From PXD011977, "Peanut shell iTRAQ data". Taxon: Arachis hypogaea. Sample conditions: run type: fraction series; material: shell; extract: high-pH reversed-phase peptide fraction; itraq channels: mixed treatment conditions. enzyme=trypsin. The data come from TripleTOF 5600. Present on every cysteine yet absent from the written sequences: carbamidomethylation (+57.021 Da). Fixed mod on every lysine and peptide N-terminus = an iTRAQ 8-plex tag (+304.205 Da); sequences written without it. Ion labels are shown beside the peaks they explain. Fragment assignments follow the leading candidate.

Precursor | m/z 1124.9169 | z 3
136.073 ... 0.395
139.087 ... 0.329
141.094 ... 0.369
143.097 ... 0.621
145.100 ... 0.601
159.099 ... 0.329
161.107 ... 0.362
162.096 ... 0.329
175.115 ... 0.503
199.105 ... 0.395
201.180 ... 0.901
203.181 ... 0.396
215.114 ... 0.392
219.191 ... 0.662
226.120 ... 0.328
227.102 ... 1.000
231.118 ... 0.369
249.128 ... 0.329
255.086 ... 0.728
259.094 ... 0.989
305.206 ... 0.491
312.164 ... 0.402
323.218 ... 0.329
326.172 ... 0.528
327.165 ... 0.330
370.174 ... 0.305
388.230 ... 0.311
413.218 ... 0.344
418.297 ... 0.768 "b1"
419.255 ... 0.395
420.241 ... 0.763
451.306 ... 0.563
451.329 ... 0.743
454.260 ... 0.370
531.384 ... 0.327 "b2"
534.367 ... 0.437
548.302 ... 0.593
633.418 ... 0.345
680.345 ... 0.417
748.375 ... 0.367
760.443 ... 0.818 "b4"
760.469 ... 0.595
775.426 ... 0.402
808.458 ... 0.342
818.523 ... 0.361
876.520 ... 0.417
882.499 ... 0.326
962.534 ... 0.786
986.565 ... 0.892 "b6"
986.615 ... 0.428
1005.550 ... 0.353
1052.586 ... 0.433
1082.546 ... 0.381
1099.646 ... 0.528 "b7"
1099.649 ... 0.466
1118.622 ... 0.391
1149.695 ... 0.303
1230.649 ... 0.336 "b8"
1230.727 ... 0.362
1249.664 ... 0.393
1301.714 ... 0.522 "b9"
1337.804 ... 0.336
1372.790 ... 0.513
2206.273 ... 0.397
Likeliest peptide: ILNDPELMAAFSDPEVM(+15.99)AALQDVMK [55%]; ILNDPELMAAFSDPEVMAALQDVM(+15.99)K [35%]
The peaks do not settle the modification site.